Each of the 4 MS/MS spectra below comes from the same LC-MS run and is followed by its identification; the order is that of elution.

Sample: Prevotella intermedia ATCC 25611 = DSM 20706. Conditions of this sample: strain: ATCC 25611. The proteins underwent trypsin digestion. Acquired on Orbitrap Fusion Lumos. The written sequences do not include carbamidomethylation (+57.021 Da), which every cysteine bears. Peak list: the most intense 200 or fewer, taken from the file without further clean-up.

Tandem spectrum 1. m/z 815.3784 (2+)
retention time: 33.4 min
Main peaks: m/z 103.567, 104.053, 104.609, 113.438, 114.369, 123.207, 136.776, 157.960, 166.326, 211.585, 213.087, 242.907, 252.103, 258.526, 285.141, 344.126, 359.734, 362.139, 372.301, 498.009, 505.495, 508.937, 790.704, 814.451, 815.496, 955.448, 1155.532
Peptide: ETMLAEYEQMKEK (strong)
Mods: none | Theoretical neutral mass: 1628.7426 Da | Mass error: -0.2 ppm | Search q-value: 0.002 | Residues whose order the peaks leave open: E1-M3, A5-E6, Y7-K13
Fragment annotation:
104.05 → imm M
213.09 → b2-H2O
344.13 → b3-H2O
362.14 → b3
955.45 → y7
1155.53 → y9

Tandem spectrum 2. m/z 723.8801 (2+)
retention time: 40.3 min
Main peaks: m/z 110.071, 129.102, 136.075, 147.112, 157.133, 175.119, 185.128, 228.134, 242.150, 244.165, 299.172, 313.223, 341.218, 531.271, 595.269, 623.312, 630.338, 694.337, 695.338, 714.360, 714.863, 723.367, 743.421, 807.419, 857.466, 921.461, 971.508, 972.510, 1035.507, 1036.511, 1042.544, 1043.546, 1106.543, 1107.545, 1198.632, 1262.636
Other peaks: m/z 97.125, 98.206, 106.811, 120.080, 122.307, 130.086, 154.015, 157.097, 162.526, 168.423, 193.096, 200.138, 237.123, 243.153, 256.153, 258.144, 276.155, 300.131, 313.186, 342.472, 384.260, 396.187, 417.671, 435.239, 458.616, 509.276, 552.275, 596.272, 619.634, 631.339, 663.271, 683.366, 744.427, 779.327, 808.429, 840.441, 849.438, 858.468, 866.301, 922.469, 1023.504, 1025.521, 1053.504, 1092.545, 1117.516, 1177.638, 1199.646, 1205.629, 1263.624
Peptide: LAGVANNLVCLM[Oxidation]R (very strong)
Mods: oxidation on M12 | Theoretical neutral mass: 1445.7483 Da | Mass error: -1.8 ppm | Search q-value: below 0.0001 | Residues whose order the peaks leave open: L1-A2, L11-M12
Fragment annotation:
129.10 → int GV-CO
157.10 → int GV
157.13 → a2
175.12 → y1
185.13 → b2
200.14 → int NL-CO
228.13 → int NL
242.15 → b3
243.15 → b3 iso1
299.17 → int AGVA
300.13 → int ANN
313.22 → a4
341.22 → b4
435.24 → y3
509.28 → b6-NH3
531.27 → y4-CH4SO
595.27 → y4
596.27 → y4 iso1
623.31 → b7-NH3
630.34 → y5-CH4SO
631.34 → y5-CH4SO iso1
694.34 → y5
695.34 → y5 iso1
743.42 → y6-CH4SO
744.43 → y6-CH4SO iso1
807.42 → y6
808.43 → y6 iso1
857.47 → y7-CH4SO
858.47 → y7-CH4SO iso1
921.46 → y7
922.47 → y7 iso1
971.51 → y8-CH4SO
972.51 → y8-CH4SO iso1
1035.51 → y8
1036.51 → y8 iso1
1042.54 → y9-CH4SO
1043.55 → y9-CH4SO iso1
1106.54 → y9
1107.55 → y9 iso1
1198.63 → y11-CH4SO
1199.65 → y11-CH4SO iso1
1262.64 → y11

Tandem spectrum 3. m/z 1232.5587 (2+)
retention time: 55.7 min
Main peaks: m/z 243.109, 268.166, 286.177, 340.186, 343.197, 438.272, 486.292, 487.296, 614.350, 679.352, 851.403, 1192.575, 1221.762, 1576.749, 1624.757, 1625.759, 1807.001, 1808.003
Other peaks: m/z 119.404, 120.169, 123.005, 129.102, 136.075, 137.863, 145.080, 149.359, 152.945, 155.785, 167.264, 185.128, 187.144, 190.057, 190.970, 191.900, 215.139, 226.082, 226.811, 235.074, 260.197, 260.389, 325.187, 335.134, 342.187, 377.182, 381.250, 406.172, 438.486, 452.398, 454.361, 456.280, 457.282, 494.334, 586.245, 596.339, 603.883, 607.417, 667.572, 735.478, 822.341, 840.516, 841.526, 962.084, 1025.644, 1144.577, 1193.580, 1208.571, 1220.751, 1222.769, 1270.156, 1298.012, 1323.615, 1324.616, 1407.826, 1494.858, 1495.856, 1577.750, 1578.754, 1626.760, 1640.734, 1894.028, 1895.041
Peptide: NQYSM[Oxidation]SLPGFMPMIGDAFGQTR (strong)
Mods: oxidation on M5 | Theoretical neutral mass: 2463.1021 Da | Mass error: +0.3 ppm | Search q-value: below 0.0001 | Residues whose order the peaks leave open: N1-Q2, S4-L7, P8-F10, P12-I14, G15-D16, A17-R22
Fragment annotation:
136.08 → imm Y
226.08 → b2-NH3
243.11 → b2
268.17 → int LPG
342.19 → int PMI
406.17 → b3
679.35 → y6
822.34 → b7-H2O
851.40 → y8
1192.58 → y11
1193.58 → y11 iso1
1323.62 → y12
1324.62 → y12 iso1
1624.76 → y15
1625.76 → y15 iso1
1626.76 → y15 iso2

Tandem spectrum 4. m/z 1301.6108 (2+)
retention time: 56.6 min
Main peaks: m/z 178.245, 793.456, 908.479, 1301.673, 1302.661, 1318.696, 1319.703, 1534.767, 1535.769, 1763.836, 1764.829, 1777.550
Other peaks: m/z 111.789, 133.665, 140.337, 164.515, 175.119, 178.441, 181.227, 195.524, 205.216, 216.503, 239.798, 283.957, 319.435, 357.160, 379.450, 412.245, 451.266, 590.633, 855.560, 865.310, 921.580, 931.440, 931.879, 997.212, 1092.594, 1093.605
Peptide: ITCIGFM[Oxidation]GGDSEPEAIDSLAAYLR (strong)
Mods: oxidation on M7 | Theoretical neutral mass: 2601.2091 Da | Mass error: -0.8 ppm | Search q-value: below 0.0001 | Residues whose order the peaks leave open: I1-M7, G8-D10, S11-E12, P13-E14, A15-I16, S18-A21, Y22-L23
Fragment annotation:
175.12 → y1
357.16 → b3-H2O
451.27 → y3
793.46 → y7
908.48 → y8
1092.59 → y10
1093.61 → y10 iso1
1318.70 → y12
1319.70 → y12 iso1
1534.77 → y14
1535.77 → y14 iso1
1763.84 → y17
1764.83 → y17 iso1